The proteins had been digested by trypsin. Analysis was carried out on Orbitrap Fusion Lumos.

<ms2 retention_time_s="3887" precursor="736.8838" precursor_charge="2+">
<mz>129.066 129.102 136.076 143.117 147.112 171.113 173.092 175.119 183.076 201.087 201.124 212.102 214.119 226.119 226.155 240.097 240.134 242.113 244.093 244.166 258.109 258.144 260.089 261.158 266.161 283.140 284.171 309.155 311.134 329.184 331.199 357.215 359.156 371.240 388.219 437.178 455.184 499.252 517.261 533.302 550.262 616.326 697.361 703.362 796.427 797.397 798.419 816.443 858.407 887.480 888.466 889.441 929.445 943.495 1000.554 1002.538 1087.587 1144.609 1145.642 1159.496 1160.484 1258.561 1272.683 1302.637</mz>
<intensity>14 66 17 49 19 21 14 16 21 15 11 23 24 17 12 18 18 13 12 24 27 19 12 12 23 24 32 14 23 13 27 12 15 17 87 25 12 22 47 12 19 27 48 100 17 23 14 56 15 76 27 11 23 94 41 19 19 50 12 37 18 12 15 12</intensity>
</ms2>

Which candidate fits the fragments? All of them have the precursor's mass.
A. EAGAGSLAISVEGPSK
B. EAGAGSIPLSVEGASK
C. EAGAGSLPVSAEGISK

A.

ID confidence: 0.98
Ions assigned:
129.07,internal AG
129.10,y1-H2O
147.11,y1
173.09,a2
183.08,b2-H2O
201.09,b2
201.12,internal SL
240.10,b3-H2O
240.13,internal GSL-H2O
242.11,internal GPS
258.11,b3
258.14,internal GSL
311.13,b4-H2O
329.18,internal AGSL
331.20,y3
388.22,y4
455.18,b6-H2O
499.25,y5-H2O
517.26,y5
616.33,y6
703.36,y7
816.44,y8
887.48,y9
1000.55,y10
1087.59,y11
1144.61,y12
1272.68,y14